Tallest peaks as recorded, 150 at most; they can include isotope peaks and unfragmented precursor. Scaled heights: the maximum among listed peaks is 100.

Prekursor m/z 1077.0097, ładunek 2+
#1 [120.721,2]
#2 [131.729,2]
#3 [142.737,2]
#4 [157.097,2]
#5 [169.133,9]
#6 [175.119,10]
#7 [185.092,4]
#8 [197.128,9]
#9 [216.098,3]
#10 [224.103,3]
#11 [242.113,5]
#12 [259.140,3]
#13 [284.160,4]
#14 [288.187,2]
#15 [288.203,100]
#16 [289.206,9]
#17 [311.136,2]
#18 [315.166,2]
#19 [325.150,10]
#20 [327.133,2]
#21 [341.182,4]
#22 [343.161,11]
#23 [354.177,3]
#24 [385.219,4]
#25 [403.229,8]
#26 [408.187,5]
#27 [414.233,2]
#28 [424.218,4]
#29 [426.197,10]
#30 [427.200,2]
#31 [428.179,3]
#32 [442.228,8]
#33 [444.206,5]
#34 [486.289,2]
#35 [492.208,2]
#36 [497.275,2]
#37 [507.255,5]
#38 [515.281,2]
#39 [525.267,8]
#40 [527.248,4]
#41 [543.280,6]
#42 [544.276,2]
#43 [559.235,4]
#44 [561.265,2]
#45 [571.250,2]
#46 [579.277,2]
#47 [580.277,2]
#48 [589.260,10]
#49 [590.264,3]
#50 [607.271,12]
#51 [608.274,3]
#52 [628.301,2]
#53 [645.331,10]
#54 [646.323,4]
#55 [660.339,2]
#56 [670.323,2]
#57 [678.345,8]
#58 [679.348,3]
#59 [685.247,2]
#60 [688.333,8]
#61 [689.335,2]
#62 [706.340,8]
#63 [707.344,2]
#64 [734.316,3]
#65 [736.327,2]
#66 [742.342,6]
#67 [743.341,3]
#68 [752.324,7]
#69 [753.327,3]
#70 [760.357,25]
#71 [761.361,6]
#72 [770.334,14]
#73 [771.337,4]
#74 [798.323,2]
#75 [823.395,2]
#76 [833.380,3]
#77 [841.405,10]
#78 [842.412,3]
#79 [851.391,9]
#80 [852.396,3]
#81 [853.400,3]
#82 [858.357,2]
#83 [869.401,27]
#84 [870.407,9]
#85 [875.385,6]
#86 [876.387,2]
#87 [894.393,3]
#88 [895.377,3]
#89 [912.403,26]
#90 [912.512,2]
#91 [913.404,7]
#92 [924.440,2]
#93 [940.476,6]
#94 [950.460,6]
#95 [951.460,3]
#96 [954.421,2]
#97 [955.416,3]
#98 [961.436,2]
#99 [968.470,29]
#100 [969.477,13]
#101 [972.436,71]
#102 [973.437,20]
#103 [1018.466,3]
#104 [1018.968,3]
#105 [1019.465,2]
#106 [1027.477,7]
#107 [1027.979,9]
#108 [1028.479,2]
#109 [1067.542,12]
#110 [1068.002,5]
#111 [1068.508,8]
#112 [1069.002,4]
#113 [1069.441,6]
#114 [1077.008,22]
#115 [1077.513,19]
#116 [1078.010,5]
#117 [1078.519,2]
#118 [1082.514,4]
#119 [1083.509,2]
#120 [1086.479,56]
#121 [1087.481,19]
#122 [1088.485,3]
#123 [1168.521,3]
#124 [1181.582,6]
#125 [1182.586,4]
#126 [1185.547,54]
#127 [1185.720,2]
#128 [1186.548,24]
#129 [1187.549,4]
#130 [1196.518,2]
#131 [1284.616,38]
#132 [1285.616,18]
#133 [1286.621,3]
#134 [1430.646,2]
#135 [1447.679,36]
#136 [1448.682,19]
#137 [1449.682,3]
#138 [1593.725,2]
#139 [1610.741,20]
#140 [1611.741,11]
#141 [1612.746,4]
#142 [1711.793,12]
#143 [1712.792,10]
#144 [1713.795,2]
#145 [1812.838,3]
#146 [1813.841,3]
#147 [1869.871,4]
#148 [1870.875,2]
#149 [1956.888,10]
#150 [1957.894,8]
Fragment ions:
175.119 y1
288.203 y2
403.229 y3
760.357 y6
875.385 y7
972.436 y8
1086.479 y9
1185.547 y10
1284.616 y11
1447.679 y12
1610.741 y13
1711.793 y14
1812.838 y15
1869.871 y16
1956.888 y17
1027.477 y18²⁺
197.128 b2
284.160 b3
341.182 b4
442.228 b5
543.280 b6
706.340 b7
869.401 b8
968.470 b9
1067.542 b10
1181.582 b11
385.219 y3-H2O
628.301 y5-H2O
742.342 y6-H2O
858.357 y7-NH3
954.421 y8-H2O
955.416 y8-NH3
1168.521 y10-NH3
1430.646 y12-NH3
1593.725 y13-NH3
1018.466 y18-H2O²⁺
424.218 b5-H2O
525.267 b6-H2O
688.333 b7-H2O
851.391 b8-H2O
950.460 b9-H2O
169.133 a2
414.233 a5
515.281 a6
678.345 a7
841.405 a8
940.476 a9
1068.002 precursor-H2O²⁺
1077.008 precursor²⁺
157.097 int(PS-CO)
185.092 int(PS)
224.103 int(PSG-H2O)
242.113 int(PSG)
327.133 int(YY)
343.161 int(PSGT)
426.197 int(VNPD)
428.179 int(TYY)
444.206 int(PSGTT)
527.248 int(TYYV)
607.271 int(PSGTTY)
289.206 y2 iso1
427.200 int(VNPD) iso1
608.274 int(PSGTTY) iso1
679.348 a7 iso1
689.335 b7-H2O iso1
707.344 b7 iso1
743.341 y6-H2O iso1
761.361 y6 iso1
842.412 a8 iso1
852.396 b8-H2O iso1
853.400 b8-H2O iso2
870.407 b8 iso1
876.387 y7 iso1
951.460 b9-H2O iso1
969.477 b9 iso1
973.437 y8 iso1
1018.968 y18-H2O²⁺ iso1
1019.465 y18-H2O²⁺ iso2
1027.979 y18²⁺ iso1
1028.479 y18²⁺ iso2
1068.508 precursor-H2O²⁺ iso1
1069.002 precursor-H2O²⁺ iso2
1077.513 precursor²⁺ iso1
1078.010 precursor²⁺ iso2
1078.519 precursor²⁺ iso3
1087.481 y9 iso1
1088.485 y9 iso2
1182.586 b11 iso1
1186.548 y10 iso1
1187.549 y10 iso2
1285.616 y11 iso1
1286.621 y11 iso2
1448.682 y12 iso1
1449.682 y12 iso2
1611.741 y13 iso1
1612.746 y13 iso2
1712.792 y14 iso1
1713.795 y14 iso2
1813.841 y15 iso1
1870.875 y16 iso1
1957.894 y17 iso1
Proposed peptides: {"VPSGTTYYVVNPDNNEN[Deamidated]LR": 0.95}
Molecular formula: C93H141N25O34
Explained intensity: 84%
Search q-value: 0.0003

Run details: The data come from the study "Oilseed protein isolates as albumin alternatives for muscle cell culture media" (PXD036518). Sample details: organism: Glycine max; material: soybean protein isolate; extract: alkaline extraction, acid precipitation, soluble at pH 7.2, ultrafiltration 3 kDa. Digestion protease: trypsin. Note that the data were acquired on Orbitrap Exploris 480 with HCD fragmentation.